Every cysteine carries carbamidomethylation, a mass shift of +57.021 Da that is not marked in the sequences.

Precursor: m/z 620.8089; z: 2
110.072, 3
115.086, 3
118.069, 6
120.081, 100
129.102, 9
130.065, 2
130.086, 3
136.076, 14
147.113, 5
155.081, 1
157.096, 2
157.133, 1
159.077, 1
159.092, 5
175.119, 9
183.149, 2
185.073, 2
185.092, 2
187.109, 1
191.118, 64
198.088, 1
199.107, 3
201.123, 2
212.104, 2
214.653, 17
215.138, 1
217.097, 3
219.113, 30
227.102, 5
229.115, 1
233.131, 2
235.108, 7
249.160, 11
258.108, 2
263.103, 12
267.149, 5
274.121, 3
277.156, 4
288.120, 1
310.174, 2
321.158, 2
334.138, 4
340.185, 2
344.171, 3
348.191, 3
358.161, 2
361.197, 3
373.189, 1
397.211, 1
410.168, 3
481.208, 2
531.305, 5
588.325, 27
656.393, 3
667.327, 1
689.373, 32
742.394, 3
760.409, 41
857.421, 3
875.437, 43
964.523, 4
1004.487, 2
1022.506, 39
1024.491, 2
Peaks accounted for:
- 175.119: y1
- 361.197: y2
- 531.305: y4
- 588.325: y5
- 689.373: y6
- 760.409: y7
- 875.437: y8
- 1022.506: y9
- 219.113: b2
- 481.208: b4
- 344.171: y2-NH3
- 742.394: y7-H2O
- 857.421: y8-H2O
- 1004.487: y9-H2O
- 191.118: a2
- 159.077: int(TG)
- 235.108: int(FD-CO)
- 263.103: int(FD)
- 288.120: int(DAT)
- 334.138: int(FDA)
- 410.168: int(FFD)
- 120.081: immonium F
- 159.092: immonium W
Putative peptide: AFFDATGGLWR
Reliability: confident, 99%
Elemental formula: C59H81N15O15
Explained intensity: 76%
Bonds covered: 8 of 10
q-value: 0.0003

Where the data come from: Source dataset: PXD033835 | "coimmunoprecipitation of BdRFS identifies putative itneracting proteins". The sample analysed here came from Brachypodium distachyon. Sample details: material: leaf; health: healthy; extract: co-immunoprecipitation eluate, in-gel trypsin digest. The peptides result from digestion with trypsin. The measurements were made on Q Exactive HF. Note that fragments of known charge are reported as if singly charged.